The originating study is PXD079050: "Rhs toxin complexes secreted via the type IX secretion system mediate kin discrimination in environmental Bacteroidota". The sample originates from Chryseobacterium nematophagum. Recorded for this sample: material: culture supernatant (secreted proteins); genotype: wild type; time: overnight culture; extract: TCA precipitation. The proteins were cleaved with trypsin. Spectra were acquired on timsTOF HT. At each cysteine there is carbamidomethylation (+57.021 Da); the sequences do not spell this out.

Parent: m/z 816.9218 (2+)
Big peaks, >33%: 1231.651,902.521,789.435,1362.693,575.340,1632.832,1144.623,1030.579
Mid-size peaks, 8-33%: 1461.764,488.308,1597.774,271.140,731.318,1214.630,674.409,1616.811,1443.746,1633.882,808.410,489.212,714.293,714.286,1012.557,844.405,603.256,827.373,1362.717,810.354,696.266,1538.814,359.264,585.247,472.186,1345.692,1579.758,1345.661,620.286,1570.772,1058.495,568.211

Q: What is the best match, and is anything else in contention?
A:
* GNVMSNQIN(+0.98)VSELVK | 99%

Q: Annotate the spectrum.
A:
m/z 271.140: b3+
m/z 359.264: y3+
m/z 472.186: b5-NH3+
m/z 488.308: y4+
m/z 489.212: b5+
m/z 575.340: y5+
m/z 585.247: b6-H2O+
m/z 603.256: b6+
m/z 674.409: y6+
m/z 714.286: b7-NH3+
m/z 731.318: b7+
m/z 789.435: y7+
m/z 808.410: p-NH3++
m/z 827.373: b8-NH3+
m/z 844.405: b8+
m/z 902.521: y8+
m/z 1030.579: y9+
m/z 1058.495: b10+
m/z 1144.623: y10+
m/z 1214.630: y11-NH3+
m/z 1231.651: y11+
m/z 1345.661: y12-NH3+
m/z 1362.693: y12+
m/z 1443.746: y13-H2O+
m/z 1461.764: y13+
m/z 1632.832: p+

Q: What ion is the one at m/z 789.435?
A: m/z 789.435 is identified as y7+, representing the last 7 residues (NVSELVK), charge 1+.

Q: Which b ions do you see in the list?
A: b3, b5, b6, b7, b8 and b10.

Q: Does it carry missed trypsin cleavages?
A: No missed sites.